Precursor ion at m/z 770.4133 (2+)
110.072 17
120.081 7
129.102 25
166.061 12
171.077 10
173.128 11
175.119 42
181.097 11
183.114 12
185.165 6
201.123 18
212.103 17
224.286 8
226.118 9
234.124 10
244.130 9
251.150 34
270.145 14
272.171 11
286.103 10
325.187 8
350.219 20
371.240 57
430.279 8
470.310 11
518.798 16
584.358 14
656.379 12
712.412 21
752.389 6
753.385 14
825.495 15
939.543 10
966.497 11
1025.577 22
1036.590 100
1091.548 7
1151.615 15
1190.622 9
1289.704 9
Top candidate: LSSTDPNLQNVPVR
Certainty: confident
Other possibilities: none
Modifications: none | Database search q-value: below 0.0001 | Protein match: DNA polymerase I (polA, A0ABY6I3S5) | Observed mass: 1538.812 Da | Residues whose order the peaks leave open: L1-S2, S3-T4, P12-V13
Fragment assignments: 173.128 [a2], 175.119 [y1], 183.114 [b2-H2O], 201.123 [b2], 212.103 [int PN], 270.145 [b3-H2O], 325.187 [int PNL], 371.240 [y3], 470.310 [y4], 518.798 [y9^2], 584.358 [y5], 712.412 [y6], 825.495 [y7], 939.543 [y8], 1036.590 [y9], 1151.615 [y10]

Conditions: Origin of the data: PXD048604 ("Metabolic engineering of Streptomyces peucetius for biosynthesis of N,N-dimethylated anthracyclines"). The sample derives from Streptomyces peucetius subsp. caesius. Digestion enzyme: trypsin. Instrument: Q Exactive HF; fragmentation: HCD.